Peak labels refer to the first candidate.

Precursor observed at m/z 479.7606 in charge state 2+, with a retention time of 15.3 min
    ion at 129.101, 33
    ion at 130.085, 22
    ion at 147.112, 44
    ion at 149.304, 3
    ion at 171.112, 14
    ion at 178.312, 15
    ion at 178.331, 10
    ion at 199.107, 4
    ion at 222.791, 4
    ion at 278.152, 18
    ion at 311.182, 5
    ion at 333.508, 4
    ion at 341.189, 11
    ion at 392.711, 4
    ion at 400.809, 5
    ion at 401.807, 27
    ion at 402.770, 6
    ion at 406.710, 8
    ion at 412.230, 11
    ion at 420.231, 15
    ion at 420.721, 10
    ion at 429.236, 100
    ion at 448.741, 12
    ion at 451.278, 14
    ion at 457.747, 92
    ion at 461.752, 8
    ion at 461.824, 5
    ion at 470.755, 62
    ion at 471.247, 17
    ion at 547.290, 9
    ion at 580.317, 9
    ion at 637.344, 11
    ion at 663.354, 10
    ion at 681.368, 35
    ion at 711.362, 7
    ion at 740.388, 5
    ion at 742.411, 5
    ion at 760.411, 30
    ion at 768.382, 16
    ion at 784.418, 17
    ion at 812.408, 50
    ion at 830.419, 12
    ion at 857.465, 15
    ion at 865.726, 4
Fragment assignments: 129.101 is y1-H2O; 130.085 is y1-NH3; 147.112 is y1; 171.112 is a2; 199.107 is b2; 278.152 is y2; 311.182 is PGR internal; 341.189 is b7²⁺; 406.710 is b8²⁺; 412.230 is b4; 420.231 is y8-H2O²⁺; 420.721 is y8-NH3²⁺; 429.236 is y8²⁺; 470.755 is precursor-H2O²⁺; 471.247 is precursor-NH3²⁺; 547.290 is y5; 580.317 is b6; 663.354 is b7-H2O; 681.368 is b7; 760.411 is y7; 812.408 is b8; 857.465 is y8
Match: TPGRPATMK [0.99]
Theoretical neutral mass: 957.5066 Da | Precursor error: +0.1 ppm | Matched intensity: 65% | Precursor neutral mass: 957.507 Da

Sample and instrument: The study's record names Yarrowia lipolytica and Rhodotorula toruloides. Conditions of this sample: strain: IFO0880; material: cells; method: label-free data-dependent acquisition, Orbitrap Fusion Lumos. Enzyme used for proteolysis: trypsin. The method of fragmentation was HCD.